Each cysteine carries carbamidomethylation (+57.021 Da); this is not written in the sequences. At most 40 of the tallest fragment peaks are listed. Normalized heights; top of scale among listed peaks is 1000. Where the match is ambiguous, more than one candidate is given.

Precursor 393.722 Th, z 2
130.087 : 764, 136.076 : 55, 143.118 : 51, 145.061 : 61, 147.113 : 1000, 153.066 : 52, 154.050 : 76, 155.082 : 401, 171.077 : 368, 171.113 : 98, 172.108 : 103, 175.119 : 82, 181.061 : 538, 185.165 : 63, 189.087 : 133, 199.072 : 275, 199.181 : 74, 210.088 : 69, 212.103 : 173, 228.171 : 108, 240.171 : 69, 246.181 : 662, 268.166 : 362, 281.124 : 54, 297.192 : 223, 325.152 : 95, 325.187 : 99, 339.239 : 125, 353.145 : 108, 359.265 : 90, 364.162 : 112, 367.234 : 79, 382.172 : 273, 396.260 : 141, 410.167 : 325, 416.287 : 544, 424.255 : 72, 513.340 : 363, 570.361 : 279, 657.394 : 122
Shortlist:
- ESGPGLVK, 0.99
Explained intensity: 70%
Backbone bonds with an ion: 7 of 7
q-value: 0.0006
Annotation: 130.087: y1-NH3, 143.118: int GL-CO, 145.061: int SG, 147.113: y1, 155.082: int GP, 171.113: int GL, 189.087: a2, 199.072: b2-H2O, 212.103: int GPG, 228.171: y2-H2O, 246.181: y2, 268.166: int PGL, 325.187: int GPGL, 353.145: b4-H2O, 359.265: y3, 367.234: int PGLV, 410.167: b5-H2O, 416.287: y4, 513.340: y5, 570.361: y6, 657.394: y7

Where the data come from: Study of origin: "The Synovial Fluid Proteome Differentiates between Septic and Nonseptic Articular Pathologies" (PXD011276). Sampled organism(s): Equus caballus. Synovial fluid treated with hyaluronidase, low-abundance proteins enriched with ProteoMiner beads, on-bead trypsin digestion with RapiGest; nano-LC C18 2 h gradient, Q Exactive HF positive DDA top12 HCD; Progenesis QI label-free quantification. Recorded for this sample: material: synovial fluid; health: osteochondrosis; extract: ProteoMiner low-abundance protein enrichment, on-bead tryptic digest. Digestion of the proteins employed trypsin.